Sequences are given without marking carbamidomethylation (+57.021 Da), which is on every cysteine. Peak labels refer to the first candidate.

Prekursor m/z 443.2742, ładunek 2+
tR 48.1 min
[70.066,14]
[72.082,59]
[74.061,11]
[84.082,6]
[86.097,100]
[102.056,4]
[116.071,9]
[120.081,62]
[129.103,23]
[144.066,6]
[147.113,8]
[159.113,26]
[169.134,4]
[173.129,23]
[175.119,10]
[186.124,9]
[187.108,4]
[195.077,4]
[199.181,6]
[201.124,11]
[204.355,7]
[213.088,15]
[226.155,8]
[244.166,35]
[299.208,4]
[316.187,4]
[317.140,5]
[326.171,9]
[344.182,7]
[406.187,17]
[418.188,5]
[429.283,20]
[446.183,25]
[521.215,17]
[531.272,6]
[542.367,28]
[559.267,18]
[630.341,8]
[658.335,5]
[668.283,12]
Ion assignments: 147.113 y1, 244.166 y2, 429.283 y4, 542.367 y5, 144.066 b1, 344.182 b3, 129.103 y1-H2O, 226.155 y2-H2O, 213.088 b2-H2O, 326.171 b3-H2O, 116.071 a1, 316.187 a3, 299.208 internal-LGK, 70.066 imm P, 74.061 imm T, 84.082 imm K-NH3, 86.097 imm L/I
Sequence: (ac)-TSLLGKPK
Estimated probability: 0.99
Alternatives: nothing close
Elemental formula: C40H72N10O12
Calculated monoisotopic mass: 884.5331 Da
Precursor mass error: +0.8 ppm
Intensity explained: 47%
Bond coverage: 5 of 7
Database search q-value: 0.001
Order taken from the database: S2-L3, G5-K6

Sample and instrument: The digest was prepared with trypsin. Instrument | Q Exactive.